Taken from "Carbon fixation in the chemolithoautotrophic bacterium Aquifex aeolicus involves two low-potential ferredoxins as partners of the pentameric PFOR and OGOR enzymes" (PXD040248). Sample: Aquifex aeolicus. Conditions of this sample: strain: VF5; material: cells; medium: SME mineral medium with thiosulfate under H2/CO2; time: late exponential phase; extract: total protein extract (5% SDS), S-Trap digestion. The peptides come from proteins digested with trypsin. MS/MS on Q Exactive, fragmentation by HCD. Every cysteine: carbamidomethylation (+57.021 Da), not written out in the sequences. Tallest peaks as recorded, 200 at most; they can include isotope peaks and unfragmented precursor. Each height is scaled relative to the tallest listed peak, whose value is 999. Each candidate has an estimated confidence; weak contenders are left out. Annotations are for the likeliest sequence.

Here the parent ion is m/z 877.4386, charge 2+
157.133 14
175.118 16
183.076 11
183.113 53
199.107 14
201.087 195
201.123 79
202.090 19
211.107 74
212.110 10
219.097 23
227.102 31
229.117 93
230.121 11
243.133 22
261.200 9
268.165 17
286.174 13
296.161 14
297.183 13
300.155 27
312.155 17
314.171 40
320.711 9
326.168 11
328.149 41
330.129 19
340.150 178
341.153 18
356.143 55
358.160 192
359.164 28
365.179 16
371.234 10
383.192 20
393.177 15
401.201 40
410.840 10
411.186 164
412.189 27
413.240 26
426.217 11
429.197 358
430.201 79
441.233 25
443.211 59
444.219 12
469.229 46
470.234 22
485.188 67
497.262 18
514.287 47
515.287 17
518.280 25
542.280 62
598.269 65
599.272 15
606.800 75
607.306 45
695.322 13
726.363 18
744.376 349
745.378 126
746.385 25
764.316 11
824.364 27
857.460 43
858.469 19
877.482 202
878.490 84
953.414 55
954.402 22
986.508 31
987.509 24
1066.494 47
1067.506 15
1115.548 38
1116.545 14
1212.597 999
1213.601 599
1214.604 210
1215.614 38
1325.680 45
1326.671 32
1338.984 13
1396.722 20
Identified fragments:
* 518.280 = y4
* 744.376 = y6 +PE
* 857.460 = y7 +I
* 986.508 = y8 +E
* 1115.548 = y9 +E
* 1212.597 = y10 +P
* 606.800 = y10²⁺
* 1325.680 = y11 +I
* 1396.722 = y12 +A
* 229.117 = b2 +EV
* 358.160 = b3 +E
* 429.197 = b4 +A
* 542.280 = b5 +I
* 726.363 = y6-H2O
* 211.107 = b2-H2O
* 340.150 = b3-H2O
* 411.186 = b4-H2O
* 201.123 = a2
* 401.201 = a4
* 514.287 = a5
* 183.076 = internal EA-H2O
* 199.107 = internal PE-CO
* 201.087 = internal EA
* 227.102 = internal PE
* 243.133 = internal EI
* 296.161 = internal EAI-H2O
* 300.155 = internal VEA
* 314.171 = internal EAI
* 356.143 = internal PEE
* 413.240 = internal VEAI
* 469.229 = internal IPEE
* 485.188 = internal PEEE
* 598.269 = internal PEEEI
* 695.322 = internal PEEIPE
* 202.090 = internal EA M+1
* 212.110 = b2-H2O M+1
* 230.121 = b2 M+1
* 341.153 = b3-H2O M+1
* 359.164 = b3 M+1
* 412.189 = b4-H2O M+1
* 430.201 = b4 M+1
* 470.234 = internal IPEE M+1
* 515.287 = a5 M+1
* 599.272 = internal PEEEI M+1
* 607.306 = y10²⁺ M+1
* 745.378 = y6 M+1
* 746.385 = y6 M+2
* 858.469 = y7 M+1
* 987.509 = y8 M+1
* 1116.545 = y9 M+1
* 1213.601 = y10 M+1
* 1214.604 = y10 M+2
* 1215.614 = y10 M+3
Peptide call: EVEAIPEEIPEEEIK
Conf.: 99%
PTMs: none; Molecular formula: C77H124N16O30; Monoisotopic mass: 1752.8669 Da; Matched intensity: 84%; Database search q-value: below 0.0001; Protein match: Ribonuclease R (rnr, O67834); Taxon: Aquifex aeolicus; Order taken from the database: E1-V2, P10-E11, E12-K15